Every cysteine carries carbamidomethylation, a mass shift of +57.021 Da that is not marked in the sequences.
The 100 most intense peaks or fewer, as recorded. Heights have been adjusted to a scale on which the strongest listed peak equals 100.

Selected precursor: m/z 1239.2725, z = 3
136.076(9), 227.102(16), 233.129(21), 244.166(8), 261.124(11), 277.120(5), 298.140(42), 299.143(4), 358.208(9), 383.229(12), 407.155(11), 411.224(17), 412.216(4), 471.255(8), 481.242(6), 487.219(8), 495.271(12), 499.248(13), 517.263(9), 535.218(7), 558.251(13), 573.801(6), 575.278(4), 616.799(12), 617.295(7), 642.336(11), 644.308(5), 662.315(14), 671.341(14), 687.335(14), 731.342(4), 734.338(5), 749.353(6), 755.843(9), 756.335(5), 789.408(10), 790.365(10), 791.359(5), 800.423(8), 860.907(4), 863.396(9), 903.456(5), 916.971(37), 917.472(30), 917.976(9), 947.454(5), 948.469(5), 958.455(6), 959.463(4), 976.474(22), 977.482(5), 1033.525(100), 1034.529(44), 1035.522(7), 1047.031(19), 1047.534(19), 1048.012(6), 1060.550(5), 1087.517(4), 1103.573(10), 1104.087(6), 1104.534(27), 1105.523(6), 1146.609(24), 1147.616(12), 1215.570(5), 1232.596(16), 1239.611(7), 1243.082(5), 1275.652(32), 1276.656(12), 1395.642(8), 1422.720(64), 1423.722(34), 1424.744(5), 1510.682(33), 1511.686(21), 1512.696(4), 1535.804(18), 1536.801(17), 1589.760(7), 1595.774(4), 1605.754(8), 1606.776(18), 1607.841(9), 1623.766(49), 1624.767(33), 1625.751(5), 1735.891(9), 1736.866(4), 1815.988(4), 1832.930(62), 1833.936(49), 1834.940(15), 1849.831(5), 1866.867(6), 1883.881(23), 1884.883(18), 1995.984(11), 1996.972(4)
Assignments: y2 +PK = 244.17 | y3 +N = 358.21 | y4 +H = 495.27 | y5 +F = 642.34 | y6 +F = 789.41 | y8 +PF = 1033.53 | y8^2+ = 517.26 | y9 +L = 1146.61 | y10 +E = 1275.65 | y11 +F = 1422.72 | y12 +I = 1535.80 | y14 +EA = 1735.89 | y15 +P = 1832.93 | y15^2+ = 916.97 | y16 +Y = 1995.98 | y17^2+ +P = 1047.03 | y18^2+ +L = 1103.57 | b6 = 499.25 | b7 +Y = 662.32 | b8 +S = 749.35 | b9 +N = 863.40 | b10 +L = 976.47 | b11 +Q = 1104.53 | b12 +Q = 1232.60 | b13 +Y = 1395.64 | b14 +D = 1510.68 | b15 +L = 1623.77 | b17 +PY = 1883.88 | b6-H2O = 481.24 | b7-H2O = 644.31 | b8-H2O = 731.34 | b10-H2O = 958.46 | b12-NH3 = 1215.57 | b15-H2O = 1605.75 | b17-NH3 = 1866.87 | a6 = 471.26 | a15 = 1595.77 | int PE = 227.10 | int PY-CO = 233.13 | int PY = 261.12 | int FE = 277.12 | int PEA = 298.14 | int QYD = 407.16 | int PEAI = 411.22 | int PYPE = 487.22 | int QQYD = 535.22 | int PGSGLY = 575.28 | int PYPEAI = 671.34 | int PEAIFE = 687.34 | int PFFFHN = 790.37 | immonium Y = 136.08 | int PEA iso1 = 299.14 | y15^2+ iso1 = 917.47 | y15^2+ iso2 = 917.98 | b10-H2O iso1 = 959.46 | b10 iso1 = 977.48 | y8 iso1 = 1034.53 | y17^2+ iso1 = 1047.53 | y9 iso1 = 1147.62 | y10 iso1 = 1276.66 | y11 iso1 = 1423.72 | b14 iso1 = 1511.69 | b14 iso2 = 1512.70 | y12 iso1 = 1536.80 | b15 iso1 = 1624.77 | y15 iso1 = 1833.94 | y15 iso2 = 1834.94 | b17 iso1 = 1884.88 | y16 iso1 = 1996.97
Rank 1: SPGSGLYSNLQQYDLPYPEAIFELPFFFHNPK 0.85 or PSGSGLYSNLQQYDLPYPEAIFELPFFFHNPK 0.15
Elemental formula: C178H247N39O49
Theoretical neutral mass: 3714.8035 Da
Cleavages seen: 23 of 31
Source protein: NAD-dependent protein deacetylase sirtuin-3, mitochondrial (SIRT3, Q9NTG7)

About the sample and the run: Taxonomy: Homo sapiens. Proteins were cut into peptides with trypsin. Frag. method: HCD.